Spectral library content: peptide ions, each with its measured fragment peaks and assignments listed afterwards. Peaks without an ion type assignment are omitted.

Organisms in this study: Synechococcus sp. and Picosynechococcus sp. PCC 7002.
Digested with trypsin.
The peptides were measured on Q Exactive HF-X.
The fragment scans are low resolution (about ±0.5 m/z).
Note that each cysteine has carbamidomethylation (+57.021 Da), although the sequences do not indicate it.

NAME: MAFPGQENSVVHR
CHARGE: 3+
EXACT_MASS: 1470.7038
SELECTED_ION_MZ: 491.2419
Product m/z;INTENSITY (%);label
203.2;4;b2+
350.3;9;b3+
351.4;1;b3+ iso1
424.2;16;y11+++
562.1;100;y10++
635.6;98;y11++
670.8;30;y12++
END
Chance of being right: 99%

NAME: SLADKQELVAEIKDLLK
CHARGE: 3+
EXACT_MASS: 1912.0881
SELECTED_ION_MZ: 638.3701
Product m/z;INTENSITY (%);label
201.2;4;b2+
365.5;7;y6++
373.4;15;y3+
374.4;3;y3+ iso1
443.1;9;b8++
465.4;16;y8++
488.4;8;y4+
492.7;4;b9++
509.8;6;y13+++
514.8;6;y9++
571.3;7;y10++
616.4;19;y5+
700.3;9;y12++
712.6;6;y6-NH3+
729.4;19;y6+
764.0;20;y13++
771.0;40;b14++
821.7;25;y14++
827.4;9;b15++
848.1;9;y15-H2O++
857.2;100;y15++
858.5;20;y7+
884.0;10;b16++
885.5;13;b8+
911.6;3;y8-H2O+
929.5;26;y8+
930.6;8;y8+ iso1
984.6;13;b9+
985.5;6;b9+ iso1
1028.6;5;y9+
1055.6;4;b10+
1056.5;2;b10+ iso1
1297.6;4;b12+
1298.6;3;b12+ iso1
END
Chance of being right: 99%